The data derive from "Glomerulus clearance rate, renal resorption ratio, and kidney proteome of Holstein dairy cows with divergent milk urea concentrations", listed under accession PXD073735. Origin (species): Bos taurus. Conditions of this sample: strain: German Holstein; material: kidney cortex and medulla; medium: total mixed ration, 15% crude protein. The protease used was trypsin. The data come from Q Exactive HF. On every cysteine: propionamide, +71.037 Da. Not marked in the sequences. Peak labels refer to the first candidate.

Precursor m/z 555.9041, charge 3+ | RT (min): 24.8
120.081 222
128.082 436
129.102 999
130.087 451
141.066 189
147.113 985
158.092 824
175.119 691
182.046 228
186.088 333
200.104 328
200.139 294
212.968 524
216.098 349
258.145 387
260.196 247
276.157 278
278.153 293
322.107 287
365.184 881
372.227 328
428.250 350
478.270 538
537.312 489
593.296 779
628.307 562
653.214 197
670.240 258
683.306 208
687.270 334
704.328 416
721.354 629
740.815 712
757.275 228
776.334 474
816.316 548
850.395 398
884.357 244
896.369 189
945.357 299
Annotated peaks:
ion	m/z
y1 +K	147.113
y2 +M	278.153
y3 +S	365.184
y4 +I	478.270
y5 +D	593.296
y6 +Q	721.354
y7 +E	850.395
y11^2	683.306
y12^2 +D	740.815
y13^2 +A	776.334
b2 +NA	186.088
b6	687.270
b7 +E	816.316
b8 +E	945.357
y1-H2O	129.102
y1-NH3	130.087
y6-NH3	704.328
b6-NH3	670.240
a2	158.092
Possible sequences:
#1 NADRDDEEQDISMK | 99%
Modified residues: none
Theoretical neutral mass: 1664.6948 Da
Intensity explained: 60%
Backbone bonds with an ion: 11 of 13
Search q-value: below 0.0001
Organism: Bos taurus
Precursor neutral mass: 1664.690 Da